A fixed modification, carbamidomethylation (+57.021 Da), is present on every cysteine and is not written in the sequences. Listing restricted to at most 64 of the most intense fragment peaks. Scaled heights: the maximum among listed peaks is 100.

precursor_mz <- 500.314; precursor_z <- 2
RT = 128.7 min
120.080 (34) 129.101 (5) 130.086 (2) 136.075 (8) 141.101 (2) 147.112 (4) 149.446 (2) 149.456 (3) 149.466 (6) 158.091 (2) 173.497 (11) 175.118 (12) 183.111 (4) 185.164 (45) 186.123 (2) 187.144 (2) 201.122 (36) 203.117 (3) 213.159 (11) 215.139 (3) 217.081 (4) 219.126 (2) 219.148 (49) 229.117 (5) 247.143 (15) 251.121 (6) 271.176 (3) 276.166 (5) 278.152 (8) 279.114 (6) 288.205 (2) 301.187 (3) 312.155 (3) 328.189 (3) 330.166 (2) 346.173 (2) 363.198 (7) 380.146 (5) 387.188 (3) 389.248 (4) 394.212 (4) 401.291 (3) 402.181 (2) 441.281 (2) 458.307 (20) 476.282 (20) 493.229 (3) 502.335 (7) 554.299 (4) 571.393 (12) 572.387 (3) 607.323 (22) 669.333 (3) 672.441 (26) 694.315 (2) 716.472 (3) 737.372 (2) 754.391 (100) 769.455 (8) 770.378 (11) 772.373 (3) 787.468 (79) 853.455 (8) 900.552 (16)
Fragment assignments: 787.468 y7 | 185.164 a2 | 672.441 y6 | 458.307 y4 | 900.552 y8 | 175.118 y1 | 571.393 y5 | 213.159 b2 | 769.455 y7-H2O | 328.189 b3 | 271.176 y2-NH3 | 401.291 y3 | 312.155 internal-LDT-H2O | 387.188 internal-DTLG | 441.281 y4-NH3 | 330.166 internal-LDT | 288.205 y2 | 158.091 y1-NH3
Candidate: VLDTLGLLR
Est. probability: 99%
Formula: C45H82N12O13; Monoisotopic mass: 998.6124 Da; Matched intensity: 36%; Taxon: Mus musculus; Precursor neutral mass: 998.613 Da
Probably mixed in: FVFMLSTR (2+, m/z 500.77): 247.143 b2 | 276.166 y2 | 363.198 y3 | 394.212 b3 | 476.282 y4 | 607.323 y5 | 754.391 y6 | 853.455 y7

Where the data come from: Organism(s): Mus musculus. The study asks why tumor-associated macrophages cross-present antigens poorly, linking this to hyperactive lysosomal cysteine protease activity, and tests a lysosome-targeted DNA nanodevice (E64-DNA) that inhibits these proteases in mouse tumor models. Proteomics compared whole-cell lysates of M1 and M2 bone marrow-derived macrophages and sorted M1-like and M2-like tumor-associated macrophages. Cleavage enzyme: trypsin. Fragmentation by HCD; spectra measured on Orbitrap Fusion Lumos.